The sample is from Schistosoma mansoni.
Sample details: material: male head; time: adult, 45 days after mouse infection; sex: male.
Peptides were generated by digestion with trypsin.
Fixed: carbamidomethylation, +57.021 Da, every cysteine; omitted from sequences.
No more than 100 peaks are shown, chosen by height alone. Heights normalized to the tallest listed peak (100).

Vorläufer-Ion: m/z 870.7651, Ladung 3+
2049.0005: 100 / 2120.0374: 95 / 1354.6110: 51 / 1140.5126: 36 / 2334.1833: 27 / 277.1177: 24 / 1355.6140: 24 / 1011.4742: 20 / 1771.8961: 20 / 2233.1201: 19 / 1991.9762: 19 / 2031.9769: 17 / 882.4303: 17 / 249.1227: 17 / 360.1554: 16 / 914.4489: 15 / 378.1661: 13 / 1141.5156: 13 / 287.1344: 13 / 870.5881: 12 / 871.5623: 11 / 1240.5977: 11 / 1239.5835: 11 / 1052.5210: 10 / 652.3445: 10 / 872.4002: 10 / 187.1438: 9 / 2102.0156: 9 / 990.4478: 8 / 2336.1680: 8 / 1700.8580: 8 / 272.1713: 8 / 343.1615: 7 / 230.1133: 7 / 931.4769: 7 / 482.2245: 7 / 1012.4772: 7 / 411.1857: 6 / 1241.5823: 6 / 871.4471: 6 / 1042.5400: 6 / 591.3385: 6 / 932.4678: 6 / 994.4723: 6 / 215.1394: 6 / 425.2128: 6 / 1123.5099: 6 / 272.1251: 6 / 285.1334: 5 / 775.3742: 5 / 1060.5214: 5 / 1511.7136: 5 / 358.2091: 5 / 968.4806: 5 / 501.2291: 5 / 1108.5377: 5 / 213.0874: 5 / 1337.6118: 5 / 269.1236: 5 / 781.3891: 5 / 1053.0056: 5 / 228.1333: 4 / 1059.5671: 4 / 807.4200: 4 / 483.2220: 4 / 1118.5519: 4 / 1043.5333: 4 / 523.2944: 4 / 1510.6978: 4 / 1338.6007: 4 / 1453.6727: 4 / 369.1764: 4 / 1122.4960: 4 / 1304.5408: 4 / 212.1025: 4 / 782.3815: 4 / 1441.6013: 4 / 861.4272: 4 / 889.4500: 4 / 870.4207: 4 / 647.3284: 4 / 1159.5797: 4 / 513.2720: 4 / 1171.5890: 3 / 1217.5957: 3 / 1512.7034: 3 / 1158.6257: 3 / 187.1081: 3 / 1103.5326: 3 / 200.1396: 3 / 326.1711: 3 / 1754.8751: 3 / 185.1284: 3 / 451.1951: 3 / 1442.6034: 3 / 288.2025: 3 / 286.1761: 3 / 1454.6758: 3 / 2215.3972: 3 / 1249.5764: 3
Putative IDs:
* FETLAGGYASGFNHVKPNEYRPR (confident, 99%)
Modifications: none
Monoisotopic mass: 2609.2775 Da
Precursor error: -1.5 ppm
Explained intensity: 48%
Bond coverage: 13 of 22
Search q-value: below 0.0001
Source protein: Putative gelsolin (G4VIJ1)
Taxon: Schistosoma mansoni
Labelled peaks: {"185.1284": "internal LA", "187.1438": "internal TL-CO", "212.1025": "internal PN", "215.1394": "internal TL", "249.1227": "a2", "272.1713": "y2", "277.1177": "b2", "286.1761": "internal TLA", "360.1554": "b3-H2O", "378.1661": "b3", "591.3385": "y4", "807.4200": "y13²⁺", "914.4489": "y7-NH3", "931.4769": "y7", "1042.5400": "y8-NH3", "1059.5671": "y8", "1060.5214": "y19²⁺", "1158.6257": "y9", "1700.8580": "y14", "1754.8751": "y15-NH3", "1771.8961": "y15", "1991.9762": "y17", "2031.9769": "y18-NH3", "2049.0005": "y18", "2102.0156": "y19-H2O", "2120.0374": "y19", "2233.1201": "y20", "2334.1833": "y21"}
Probable second peptide in the scan: SAAGVDVEETENLYSR, 2+, precursor 870.41. Ions: b3 230.1133, b4 287.1344, y3 425.2128, b6 501.2291, y5 652.3445, y7 882.4303, y8 1011.4742, y9 1140.5126, y10 1239.5835, y11 1354.6110, y12 1453.6727, y13 1510.6978